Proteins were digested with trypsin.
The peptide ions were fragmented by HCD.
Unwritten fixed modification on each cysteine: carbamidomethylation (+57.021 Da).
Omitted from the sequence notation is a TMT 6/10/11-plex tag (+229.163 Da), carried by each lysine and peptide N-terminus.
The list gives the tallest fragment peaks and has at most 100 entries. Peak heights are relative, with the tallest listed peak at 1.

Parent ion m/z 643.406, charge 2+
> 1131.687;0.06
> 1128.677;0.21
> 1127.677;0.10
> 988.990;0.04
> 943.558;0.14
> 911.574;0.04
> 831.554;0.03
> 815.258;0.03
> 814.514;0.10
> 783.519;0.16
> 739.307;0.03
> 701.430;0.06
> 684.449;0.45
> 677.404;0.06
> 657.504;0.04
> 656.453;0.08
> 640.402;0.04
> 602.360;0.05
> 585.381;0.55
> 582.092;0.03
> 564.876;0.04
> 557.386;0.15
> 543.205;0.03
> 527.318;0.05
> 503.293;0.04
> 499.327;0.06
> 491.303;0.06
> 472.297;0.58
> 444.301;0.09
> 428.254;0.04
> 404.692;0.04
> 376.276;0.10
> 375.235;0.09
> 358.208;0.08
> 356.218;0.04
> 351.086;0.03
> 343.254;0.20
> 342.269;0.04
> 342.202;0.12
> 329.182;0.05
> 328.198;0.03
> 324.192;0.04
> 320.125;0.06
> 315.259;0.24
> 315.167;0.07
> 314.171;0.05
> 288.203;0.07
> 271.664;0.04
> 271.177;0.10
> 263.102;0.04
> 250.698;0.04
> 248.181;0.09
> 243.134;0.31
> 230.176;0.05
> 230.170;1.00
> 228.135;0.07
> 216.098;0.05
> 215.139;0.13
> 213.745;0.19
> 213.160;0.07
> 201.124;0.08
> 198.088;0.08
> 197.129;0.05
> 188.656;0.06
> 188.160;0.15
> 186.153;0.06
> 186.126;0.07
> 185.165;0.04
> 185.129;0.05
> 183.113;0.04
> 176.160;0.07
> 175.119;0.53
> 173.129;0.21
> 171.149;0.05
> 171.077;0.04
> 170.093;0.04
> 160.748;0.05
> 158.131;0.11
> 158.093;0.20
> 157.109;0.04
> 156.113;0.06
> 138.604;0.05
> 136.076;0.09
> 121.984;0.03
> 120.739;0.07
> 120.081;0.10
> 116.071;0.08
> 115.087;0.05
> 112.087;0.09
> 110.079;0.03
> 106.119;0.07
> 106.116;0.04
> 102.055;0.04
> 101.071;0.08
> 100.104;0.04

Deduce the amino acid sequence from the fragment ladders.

The precursor ion (m/z 643.406, charge 2+) has a neutral mass of 1284.797 Da.

y series, read from the C-terminus, starting from water plus a proton (19.018):
y1 175.119: +156.101 = R
y2 288.203: +113.084 = L/I
y3 375.235: +87.032 = S
y4 503.293: +128.058 = Q
y5 602.360: +99.067 = V
y6 701.430: +99.070 = V
y7 814.514: +113.084 = L/I
y8 943.558: +129.044 = E
Delta mass, final y ion to intact peptide (MH+): 342.25 = L/I with the terminal +229.16

b ladder as read from the N-terminus, with a proton (1.007) as the base:
b1 343.254: +342.247 = L/I with the terminal +229.16
b2 472.297: +129.043 = E
b3 585.381: +113.084 = L/I
b4 684.449: +99.068 = V
b5 783.519: +99.070 = V
b6 911.574: +128.055 = Q
What is left from the last b ion to MH+ less water: 356.22 = residues not identified by this step

The spectrum matches IELVVQSLR, whose calculated mass is 1284.797 Da. The masses do not tell L from I, so that choice is not read from the ladders.

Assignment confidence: very high, 99%
Peak assignments:
mz,ion
101.071,immonium Q
102.055,immonium E
112.087,immonium R-17
157.109,y1-18
158.093,y1-17
175.119,y1
230.170,whole tag
271.177,y2-17
288.203,y2
315.167,VQS internal
315.259,a1
324.192,ELV-18 internal
329.182,QSL internal
342.202,ELV internal
343.254,b1
358.208,y3-17
375.235,y3
428.254,VQSL internal
444.301,a2
472.297,b2
503.293,y4
557.386,a3
585.381,b3
602.360,y5
656.453,a4
684.449,b4
701.430,y6
783.519,b5
814.514,y7
911.574,b6
943.558,y8